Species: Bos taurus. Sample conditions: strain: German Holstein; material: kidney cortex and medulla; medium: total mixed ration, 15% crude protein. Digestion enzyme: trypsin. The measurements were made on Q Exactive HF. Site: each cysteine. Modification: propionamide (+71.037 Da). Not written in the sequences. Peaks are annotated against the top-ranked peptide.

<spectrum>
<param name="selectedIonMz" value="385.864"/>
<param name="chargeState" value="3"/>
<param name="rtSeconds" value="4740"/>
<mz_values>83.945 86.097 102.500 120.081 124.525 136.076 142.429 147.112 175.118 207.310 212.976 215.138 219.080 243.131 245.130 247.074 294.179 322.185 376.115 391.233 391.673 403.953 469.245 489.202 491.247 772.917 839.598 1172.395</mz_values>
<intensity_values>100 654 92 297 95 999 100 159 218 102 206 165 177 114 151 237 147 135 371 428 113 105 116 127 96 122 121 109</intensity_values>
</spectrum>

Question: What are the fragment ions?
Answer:
| m/z | ion |
|---|---|
| 147.11 | y(1) |
| 294.18 | y(2) |
| 391.23 | y(3) |
| 247.07 | b(2) |
| 376.12 | b(3) |
| 489.20 | b(4) |
| 219.08 | a(2) |
| 215.14 | int. EL-CO |
| 243.13 | int. EL |
| 245.13 | int. PF |
| 86.10 | imm L/I |
| 120.08 | imm F |
| 136.08 | imm Y |

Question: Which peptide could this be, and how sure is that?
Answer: DMELIYPFK
P(correct): 99%

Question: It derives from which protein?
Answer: Epoxide hydrolase 1 (EPHX1, A0A3Q1M9R4), residues 337 to 345.

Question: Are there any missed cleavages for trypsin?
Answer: There are none.

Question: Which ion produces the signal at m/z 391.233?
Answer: m/z 391.233 is identified as y(3), representing the last 3 residues (PFK), charge 1+.